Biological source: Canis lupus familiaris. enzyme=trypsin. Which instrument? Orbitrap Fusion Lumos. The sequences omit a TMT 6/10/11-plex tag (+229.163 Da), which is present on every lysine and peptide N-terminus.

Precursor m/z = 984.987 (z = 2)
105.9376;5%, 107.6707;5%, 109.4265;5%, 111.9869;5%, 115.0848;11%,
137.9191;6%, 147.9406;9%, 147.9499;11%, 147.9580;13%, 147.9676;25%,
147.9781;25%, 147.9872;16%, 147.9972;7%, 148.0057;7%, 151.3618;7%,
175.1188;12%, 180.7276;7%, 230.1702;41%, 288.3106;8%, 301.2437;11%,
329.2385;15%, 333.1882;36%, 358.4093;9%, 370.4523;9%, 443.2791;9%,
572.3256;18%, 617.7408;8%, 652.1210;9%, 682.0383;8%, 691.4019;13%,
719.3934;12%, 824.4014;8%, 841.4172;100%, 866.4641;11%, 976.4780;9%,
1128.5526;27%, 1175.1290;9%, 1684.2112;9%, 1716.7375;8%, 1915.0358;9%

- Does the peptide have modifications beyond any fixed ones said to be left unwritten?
  None to report.

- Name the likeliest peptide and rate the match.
  VGGEFFFDPQPADASR, 0.99

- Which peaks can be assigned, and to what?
  841.4172 -> y8; 230.1702 -> intact tag; 333.1882 -> y3; 1128.5526 -> b8; 572.3256 -> b4; 329.2385 -> b1; 691.4019 -> a5; 719.3934 -> b5; 175.1188 -> y1; 301.2437 -> a1; 866.4641 -> b6; 443.2791 -> b3; 976.4780 -> parent-NH3^2+

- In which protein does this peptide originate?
  Oxidoreductase NAD-binding domain-containing protein 1 (OXNAD1, A0A8C0RSQ0), residues 235 to 250 (not unique: other genes encoding it, 1).

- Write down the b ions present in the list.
  b1, b3, b4, b5, b6 and b8.

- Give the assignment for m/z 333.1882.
  m/z 333.1882 is labelled y3, which refers to the last 3 residues (ASR), charge 1+.

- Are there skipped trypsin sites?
  No missed sites.